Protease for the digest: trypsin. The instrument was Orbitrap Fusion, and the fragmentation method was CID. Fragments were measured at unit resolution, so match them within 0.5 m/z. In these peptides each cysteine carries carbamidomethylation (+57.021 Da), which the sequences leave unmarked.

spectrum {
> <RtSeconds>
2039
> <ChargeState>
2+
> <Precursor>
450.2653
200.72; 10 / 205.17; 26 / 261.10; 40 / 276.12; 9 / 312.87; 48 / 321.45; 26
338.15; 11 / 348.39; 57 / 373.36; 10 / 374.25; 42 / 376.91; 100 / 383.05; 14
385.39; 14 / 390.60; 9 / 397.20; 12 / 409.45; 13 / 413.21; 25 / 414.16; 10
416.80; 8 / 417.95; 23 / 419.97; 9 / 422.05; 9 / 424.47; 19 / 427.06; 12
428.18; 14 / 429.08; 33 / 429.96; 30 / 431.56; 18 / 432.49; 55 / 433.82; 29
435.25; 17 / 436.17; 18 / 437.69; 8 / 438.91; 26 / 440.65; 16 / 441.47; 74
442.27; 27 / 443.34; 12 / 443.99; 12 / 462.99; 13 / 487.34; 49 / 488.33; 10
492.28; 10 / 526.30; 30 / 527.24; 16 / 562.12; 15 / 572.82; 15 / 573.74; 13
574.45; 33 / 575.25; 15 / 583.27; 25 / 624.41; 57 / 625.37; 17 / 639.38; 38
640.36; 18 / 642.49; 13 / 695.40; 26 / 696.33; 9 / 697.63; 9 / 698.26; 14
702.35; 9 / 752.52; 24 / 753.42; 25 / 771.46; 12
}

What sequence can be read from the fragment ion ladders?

Neutral mass 898.516 Da (precursor m/z 450.2653, 2+).

y ladder, starting at 19.018 for water plus a proton, read from the C-terminus:
y ion 261.10: +242.08 = a gap that could be E + L/I, or K/Q + N
y ion 374.25: +113.15 = L/I
y ion 487.34: +113.09 = L/I
y ion 624.41: +137.07 = H
y ion 695.40: +70.99 = A
y ion 752.52: +57.12 = G
End of the y ladder to MH+: 147.00 = F

b ladder, starting at 1.007 for a proton, read from the N-terminus:
b2 205.17: +204.16 = a gap that could be F + G, or G + M(+15.99)
b3 276.12: +70.95 = A
b4 413.21: +137.09 = H
b5 526.30: +113.09 = L/I
b6 639.38: +113.08 = L/I
b ion 753.42: +114.04 = tentatively N, or G + G
Beyond the last b ion, up to the whole peptide (MH+, less water): 128.09 = K/Q

Partial sequence: FGAHLL[114.04 Da](K/Q). Mass does not tell L from I, so L stands for either.

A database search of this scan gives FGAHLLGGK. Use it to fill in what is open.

The gap of 114.04 is GG, calculated 114.043.
Its calculated mass is 898.502 Da, and the precursor gives 898.516.

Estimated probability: 99%
Identified fragments: y3 = 261.10, y4 = 374.25, y5 = 487.34, y6 = 624.41, y6 2+ = 312.87, y7 = 695.40, y7 2+ = 348.39, y8 = 752.52, y8 2+ = 376.91, b2 = 205.17, b3 = 276.12, b4 = 413.21, b5 = 526.30, b6 = 639.38, b8 = 753.42, p-H2O 2+ = 441.47, b4 isotope = 414.16, y5 isotope = 488.33, y6 isotope = 625.37, b6 isotope = 640.36